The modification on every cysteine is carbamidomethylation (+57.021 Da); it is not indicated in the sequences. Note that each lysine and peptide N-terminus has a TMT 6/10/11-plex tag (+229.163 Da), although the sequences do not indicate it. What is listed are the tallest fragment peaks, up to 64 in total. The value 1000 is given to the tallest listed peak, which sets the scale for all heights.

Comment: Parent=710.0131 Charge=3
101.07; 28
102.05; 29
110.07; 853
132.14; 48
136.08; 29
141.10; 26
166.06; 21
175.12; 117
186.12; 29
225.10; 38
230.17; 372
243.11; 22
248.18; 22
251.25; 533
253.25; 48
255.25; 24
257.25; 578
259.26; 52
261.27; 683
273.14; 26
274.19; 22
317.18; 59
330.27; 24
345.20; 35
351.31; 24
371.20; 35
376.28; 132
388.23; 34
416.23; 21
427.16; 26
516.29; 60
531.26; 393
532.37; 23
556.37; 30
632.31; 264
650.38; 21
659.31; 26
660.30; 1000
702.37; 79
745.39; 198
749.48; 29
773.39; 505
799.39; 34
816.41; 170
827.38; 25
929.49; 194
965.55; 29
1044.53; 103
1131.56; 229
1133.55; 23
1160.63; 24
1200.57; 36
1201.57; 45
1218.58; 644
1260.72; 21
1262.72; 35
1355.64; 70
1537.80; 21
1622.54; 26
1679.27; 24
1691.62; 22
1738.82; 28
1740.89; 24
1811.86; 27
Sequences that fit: {"DADEIHSSDINWQNVR": "secure"}
Monoisotopic mass: 2127.0184 Da; Mass error: -0.4 ppm; Bond coverage: 15 of 15; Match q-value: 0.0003; Protein: Uncharacterized protein (MGAL_10B008668, A0A8B6BGP5); Organism: Mytilus galloprovincialis; Observed mass: 2127.017 Da; Residues whose order the peaks leave open: none
Peak labels:
101.07; 28 imm Q
102.05; 29 imm E
110.07; 853 imm H
132.14; 48 ?
136.08; 29 ?
141.10; 26 ?
166.06; 21 ?
175.12; 117 y1
186.12; 29 ?
225.10; 38 int HS
230.17; 372 whole tag
243.11; 22 int QN
248.18; 22 ?
251.25; 533 ?
253.25; 48 ?
255.25; 24 ?
257.25; 578 ?
259.26; 52 ?
261.27; 683 ?
273.14; 26 ?
274.19; 22 y2
317.18; 59 ?
330.27; 24 ?
345.20; 35 b1
351.31; 24 ?
371.20; 35 y3-NH3
376.28; 132 ?
388.23; 34 y3
416.23; 21 b2
427.16; 26 int HSSD
516.29; 60 y4
531.26; 393 b3
532.37; 23 ?
556.37; 30 ?
632.31; 264 a4
650.38; 21 ?
659.31; 26 ?
660.30; 1000 b4
702.37; 79 y5
745.39; 198 a5
749.48; 29 ?
773.39; 505 b5
799.39; 34 y13++
816.41; 170 y6
827.38; 25 ?
929.49; 194 y7
965.55; 29 ?
1044.53; 103 y8
1131.56; 229 y9
1133.55; 23 ?
1160.63; 24 ?
1200.57; 36 y10-H2O
1201.57; 45 y10-NH3
1218.58; 644 y10
1260.72; 21 ?
1262.72; 35 ?
1355.64; 70 y11
1537.80; 21 ?
1622.54; 26 ?
1679.27; 24 ?
1691.62; 22 ?
1738.82; 28 ?
1740.89; 24 ?
1811.86; 27 ?

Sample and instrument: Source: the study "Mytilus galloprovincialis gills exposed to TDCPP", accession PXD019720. Sample organism: Mytilus galloprovincialis. Sample details: run type: fraction series; material: gills; mixed conditions: control, solvent control (acetone) and TDCPP 10 µg/L at 7 and 28 days; extract: high pH reversed-phase peptide fraction; fraction: fraction 4. Digestion: trypsin. For these measurements the instrument was LTQ Orbitrap Elite.